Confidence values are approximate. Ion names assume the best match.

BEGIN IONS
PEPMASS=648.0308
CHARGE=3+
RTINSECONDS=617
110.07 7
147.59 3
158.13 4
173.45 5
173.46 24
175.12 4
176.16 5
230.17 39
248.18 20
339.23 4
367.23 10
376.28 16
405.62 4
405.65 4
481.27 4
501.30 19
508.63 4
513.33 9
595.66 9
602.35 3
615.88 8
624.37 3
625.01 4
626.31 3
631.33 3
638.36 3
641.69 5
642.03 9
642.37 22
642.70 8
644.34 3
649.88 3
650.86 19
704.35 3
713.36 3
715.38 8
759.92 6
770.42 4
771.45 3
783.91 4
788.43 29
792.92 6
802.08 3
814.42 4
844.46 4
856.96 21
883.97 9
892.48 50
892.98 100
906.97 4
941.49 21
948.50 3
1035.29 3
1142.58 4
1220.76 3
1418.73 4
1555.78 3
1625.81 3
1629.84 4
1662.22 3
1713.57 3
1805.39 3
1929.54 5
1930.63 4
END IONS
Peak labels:
376.28 → y1
513.33 → y2
642.37 → y3
941.49 → y6
649.88 → y7^2
759.92 → y9^2
788.43 → y10^2
367.23 → b1
481.27 → b3
644.34 → b4
501.30 → b5^2
650.86 → b8^2
715.38 → b9^2
783.91 → b10^2
624.37 → y3-H2O
339.23 → a1
642.03 → prec-H2O^3
110.07 → imm. H
230.17 → cleaved tag
Top candidate: [TMT6plex]-HGGYK[TMT6plex]PSDEHK[TMT6plex]
Chance of being right: 0.99
Competing matches: nothing close
Cleavages seen: 8 of 10; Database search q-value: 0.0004; Source protein: Creatine kinase B-type (CKB, P12277); Residues: 97-107; Observed mass: 1941.071 Da; Order not fixed by the main ion series: P6-D8

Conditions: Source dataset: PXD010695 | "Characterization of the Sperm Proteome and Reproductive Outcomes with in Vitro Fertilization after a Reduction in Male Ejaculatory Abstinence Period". Sample source (organism): Homo sapiens. Conditions of this sample: material: sperm from semen; clinical group: normal. The sample was digested using trypsin. Precursors were fragmented using HCD; instrument: Orbitrap Fusion.